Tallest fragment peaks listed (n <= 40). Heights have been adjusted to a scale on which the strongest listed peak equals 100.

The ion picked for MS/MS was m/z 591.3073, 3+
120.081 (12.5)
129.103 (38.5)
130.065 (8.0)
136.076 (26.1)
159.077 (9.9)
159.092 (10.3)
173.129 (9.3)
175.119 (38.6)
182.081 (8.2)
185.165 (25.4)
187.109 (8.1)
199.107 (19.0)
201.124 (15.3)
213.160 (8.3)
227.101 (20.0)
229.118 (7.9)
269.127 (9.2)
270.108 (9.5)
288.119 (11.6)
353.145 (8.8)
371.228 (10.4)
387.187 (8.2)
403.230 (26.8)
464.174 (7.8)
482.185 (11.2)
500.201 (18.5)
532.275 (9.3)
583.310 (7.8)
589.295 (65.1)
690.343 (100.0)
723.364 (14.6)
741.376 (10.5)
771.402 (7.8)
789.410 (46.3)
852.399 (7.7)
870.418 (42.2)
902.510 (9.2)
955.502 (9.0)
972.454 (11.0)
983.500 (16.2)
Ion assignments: 159.077 [internal GT], 173.129 [internal VT-CO], 175.119 [y1], 185.165 [internal IV-CO], 199.107 [internal EP-CO], 201.124 [internal VT], 213.160 [internal IV], 227.101 [internal EP], 229.118 [internal EV], 270.108 [internal PDG], 288.119 [internal GTE], 371.228 [b3], 387.187 [internal VTGE], 403.230 [y3], 500.201 [internal PDGTE], 532.275 [y4], 583.310 [b5], 589.295 [y5], 690.343 [y6], 723.364 [b7-H2O], 741.376 [b7], 771.402 [y7-H2O], 789.410 [y7], 852.399 [b8-H2O], 870.418 [b8], 983.500 [b9]
Proposed sequence: KIEPDGTEIVTGEVER (0.99)
Modifications: none
Formula: C75H126N20O29
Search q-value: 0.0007
Source protein: Uncharacterized protein (ALT_0287, A0AAN4PBG3)
Location: 27-42
Neutral mass: 1770.900 Da

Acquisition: The sample: material: conidial surface peptides (trypsin shaving); medium: potato dextrose agar. The protein sample was treated with trypsin for digestion. Tandem mass spectra were obtained on Q Exactive HF.